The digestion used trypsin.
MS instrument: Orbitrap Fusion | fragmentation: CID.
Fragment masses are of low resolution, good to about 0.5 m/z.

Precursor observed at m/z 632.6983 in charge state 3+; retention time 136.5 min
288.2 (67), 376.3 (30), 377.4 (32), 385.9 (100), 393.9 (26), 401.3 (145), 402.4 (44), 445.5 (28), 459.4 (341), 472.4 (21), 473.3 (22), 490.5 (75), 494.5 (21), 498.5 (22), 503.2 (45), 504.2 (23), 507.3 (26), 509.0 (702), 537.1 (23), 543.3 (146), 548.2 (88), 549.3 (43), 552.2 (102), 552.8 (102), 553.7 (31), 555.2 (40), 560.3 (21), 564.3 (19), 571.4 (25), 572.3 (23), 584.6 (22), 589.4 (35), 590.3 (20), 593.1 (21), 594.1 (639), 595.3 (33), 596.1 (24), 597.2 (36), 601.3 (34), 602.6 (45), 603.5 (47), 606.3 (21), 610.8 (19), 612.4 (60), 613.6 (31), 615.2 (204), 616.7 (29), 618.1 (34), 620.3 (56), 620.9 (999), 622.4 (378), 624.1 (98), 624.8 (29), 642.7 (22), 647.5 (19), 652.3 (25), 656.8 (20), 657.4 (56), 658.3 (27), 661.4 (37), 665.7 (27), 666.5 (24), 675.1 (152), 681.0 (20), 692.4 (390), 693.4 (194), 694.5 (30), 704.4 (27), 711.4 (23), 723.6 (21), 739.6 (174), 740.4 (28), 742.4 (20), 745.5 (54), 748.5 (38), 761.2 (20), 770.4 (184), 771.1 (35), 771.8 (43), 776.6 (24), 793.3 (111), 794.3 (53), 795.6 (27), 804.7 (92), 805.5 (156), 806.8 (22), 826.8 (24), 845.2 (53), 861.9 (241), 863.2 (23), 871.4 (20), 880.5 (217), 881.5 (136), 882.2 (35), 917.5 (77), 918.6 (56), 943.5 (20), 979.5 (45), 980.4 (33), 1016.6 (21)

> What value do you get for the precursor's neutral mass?
1895.073 Da, i.e. (m/z − 1.00728) × 3.

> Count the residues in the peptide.
The peptide is 16 residues long.

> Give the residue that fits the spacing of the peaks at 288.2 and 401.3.
Spacing 113.1 -> leucine or isoleucine (L/I), residue mass 113.1.

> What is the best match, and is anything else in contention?
(tmt)-TAPTGLFVSTGSFIIR (confidence 0.99)

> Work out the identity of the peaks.
509.0 -> b8++, 594.1 -> b10-H2O++, 692.4 -> y6+, 622.4 -> b11-H2O++, 459.4 -> b7++, 861.9 -> b15++, 880.5 -> y8+, 693.4 -> y6+ 13C, 770.4 -> b6+, 739.6 -> b13-H2O++ or y14-NH3++, 675.1 -> b12++, 543.3 -> b9-H2O++, 401.3 -> y3+, 881.5 -> y8+ 13C, 793.3 -> y7+, 552.2 -> b9++, 385.9 -> b6++, 804.7 -> b14++, 548.2 -> y4+, 917.5 -> b7+, 288.2 -> y2+, 657.4 -> b5+, 918.6 -> b7+ 13C, 794.3 -> y7+ 13C, 979.5 -> y9+, 549.3 -> y4+ 13C, 980.4 -> y9+ 13C, 658.3 -> b5+ 13C, 1016.6 -> b8+

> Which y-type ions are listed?
y2, y3, y4, y6, y7, y8 and y9.

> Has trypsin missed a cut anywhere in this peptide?
Zero missed sites.